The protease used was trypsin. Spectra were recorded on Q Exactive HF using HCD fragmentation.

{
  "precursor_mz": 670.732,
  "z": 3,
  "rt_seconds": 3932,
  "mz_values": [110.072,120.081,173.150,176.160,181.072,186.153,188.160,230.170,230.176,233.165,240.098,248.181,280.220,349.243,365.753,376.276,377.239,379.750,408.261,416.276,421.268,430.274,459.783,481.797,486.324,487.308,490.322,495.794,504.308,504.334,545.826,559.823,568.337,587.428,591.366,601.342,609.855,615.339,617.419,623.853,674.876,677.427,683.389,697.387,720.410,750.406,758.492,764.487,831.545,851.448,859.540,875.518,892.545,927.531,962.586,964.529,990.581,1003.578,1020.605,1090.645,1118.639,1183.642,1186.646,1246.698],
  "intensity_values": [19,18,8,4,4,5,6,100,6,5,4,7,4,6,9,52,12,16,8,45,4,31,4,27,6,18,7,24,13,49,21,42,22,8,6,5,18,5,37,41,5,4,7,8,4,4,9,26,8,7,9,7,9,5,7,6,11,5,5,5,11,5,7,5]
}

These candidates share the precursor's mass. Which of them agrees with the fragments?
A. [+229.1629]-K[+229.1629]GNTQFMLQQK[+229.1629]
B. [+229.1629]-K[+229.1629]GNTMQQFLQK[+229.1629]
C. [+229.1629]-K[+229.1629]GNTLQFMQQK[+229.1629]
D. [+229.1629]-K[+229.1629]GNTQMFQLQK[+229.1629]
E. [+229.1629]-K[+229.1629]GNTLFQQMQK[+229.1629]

Option B, [+229.1629]-K[+229.1629]GNTMQQFLQK[+229.1629]. b and y ions with a match: 7 for A, 18 for B, 7 for C, 12 for D and 7 for E.

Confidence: 0.99
Matched peaks: immonium F at 120.081 | tag ion at 230.170 | y1 at 376.276 | b3^2 at 379.750 | b4-H2O^2 at 421.268 | b4^2 at 430.274 | y2-H2O at 486.324 | y2-NH3 at 487.308 | b5^2 at 495.794 | y2 at 504.334 | b6^2 at 559.823 | b1 at 587.428 | b7-NH3^2 at 615.339 | y3 at 617.419 | b7^2 at 623.853 | b8^2 at 697.387 | b3 at 758.492 | y4 at 764.487 | a4 at 831.545 | b4 at 859.540 | y5-NH3 at 875.518 | y5 at 892.545 | a5 at 962.586 | b5 at 990.581 | y6-NH3 at 1003.578 | y6 at 1020.605 | a6 at 1090.645 | b6 at 1118.639 | b7 at 1246.698